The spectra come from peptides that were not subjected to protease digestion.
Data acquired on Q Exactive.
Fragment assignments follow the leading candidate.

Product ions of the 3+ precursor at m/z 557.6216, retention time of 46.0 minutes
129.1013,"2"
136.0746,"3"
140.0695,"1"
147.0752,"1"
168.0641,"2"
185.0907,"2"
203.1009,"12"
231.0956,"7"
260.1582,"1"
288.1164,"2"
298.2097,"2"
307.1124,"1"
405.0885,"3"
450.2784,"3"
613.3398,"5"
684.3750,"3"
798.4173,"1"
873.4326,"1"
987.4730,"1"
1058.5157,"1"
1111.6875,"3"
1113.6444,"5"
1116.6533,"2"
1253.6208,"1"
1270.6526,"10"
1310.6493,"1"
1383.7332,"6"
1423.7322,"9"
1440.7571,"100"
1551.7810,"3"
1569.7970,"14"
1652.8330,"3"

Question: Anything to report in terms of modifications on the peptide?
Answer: Yes, this peptide has amidation on the C-terminus.

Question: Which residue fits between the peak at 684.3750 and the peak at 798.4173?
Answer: The two peaks differ by 114.0423; this matches asparagine (N), residue mass 114.0429.

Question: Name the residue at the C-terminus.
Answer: The residue is leucine or isoleucine (L/I).

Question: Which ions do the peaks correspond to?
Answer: 450.2784 (y3 +YRL-[Amidated]), 613.3398 (y4 +Y), 684.3750 (y5 +A), 798.4173 (y6 +N), 1270.6526 (y11), 1383.7332 (y12 +L), 1440.7571 (y13 +G), 1569.7970 (y14 +E), 231.0956 (b2 +TE), 288.1164 (b3 +G), 873.4326 (b9), 987.4730 (b10 +N), 1058.5157 (b11 +A), 1253.6208 (y11-NH3), 1423.7322 (y13-NH3), 1551.7810 (y14-H2O), 203.1009 (a2), 136.0746 (immonium Y)

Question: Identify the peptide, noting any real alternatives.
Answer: TEGLSRASANAYYRL-[Amidated] (0.90)

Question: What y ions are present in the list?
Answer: y3, y4, y5, y6, y11, y12, y13 and y14.

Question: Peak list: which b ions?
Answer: b2, b3, b9, b10 and b11.